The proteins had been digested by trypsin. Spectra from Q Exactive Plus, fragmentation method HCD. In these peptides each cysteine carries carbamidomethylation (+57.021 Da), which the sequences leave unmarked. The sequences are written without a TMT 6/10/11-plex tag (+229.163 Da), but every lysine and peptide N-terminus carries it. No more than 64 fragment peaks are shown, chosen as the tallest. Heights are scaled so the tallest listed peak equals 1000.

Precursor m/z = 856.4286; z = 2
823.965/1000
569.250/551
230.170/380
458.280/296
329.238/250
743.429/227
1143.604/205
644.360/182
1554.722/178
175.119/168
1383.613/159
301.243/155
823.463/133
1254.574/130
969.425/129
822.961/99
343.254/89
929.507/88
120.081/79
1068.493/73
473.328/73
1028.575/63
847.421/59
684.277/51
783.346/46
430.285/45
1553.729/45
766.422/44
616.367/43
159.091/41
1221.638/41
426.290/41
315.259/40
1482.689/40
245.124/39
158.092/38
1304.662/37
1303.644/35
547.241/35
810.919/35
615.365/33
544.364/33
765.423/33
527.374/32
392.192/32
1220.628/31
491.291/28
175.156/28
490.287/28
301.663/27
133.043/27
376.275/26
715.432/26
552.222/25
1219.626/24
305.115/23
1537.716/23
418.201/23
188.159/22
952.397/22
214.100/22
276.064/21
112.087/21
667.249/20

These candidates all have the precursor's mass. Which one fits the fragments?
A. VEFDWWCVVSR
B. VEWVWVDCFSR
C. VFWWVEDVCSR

Answer B: VEWVWVDCFSR. The counts of b and y ions that match are 6 for A, 16 for B and 4 for C.

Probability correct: 0.99
Peak labels:
  175.119 y1 +R
  569.250 y4 +CFS
  684.277 y5 +D
  783.346 y6 +V
  969.425 y7 +W
  1068.493 y8 +V
  1254.574 y9 +W
  1383.613 y10 +E
  329.238 b1 +V
  458.280 b2 +E
  644.360 b3 +W
  743.429 b4 +V
  929.507 b5 +W
  1028.575 b6 +V
  1143.604 b7 +D
  1303.644 b8 +C
  158.092 y1-17
  245.124 y2-17
  392.192 y3-17
  552.222 y4-17
  667.249 y5-17
  952.397 y7-17
  301.243 a1
  430.285 a2
  616.367 a3
  715.432 a4
  847.421 parent-18^2+
  276.064 int DC
  112.087 imm(R-17)
  120.081 imm(F)
  133.043 imm(C(cam))
  159.091 imm(W)
  230.170 intact tag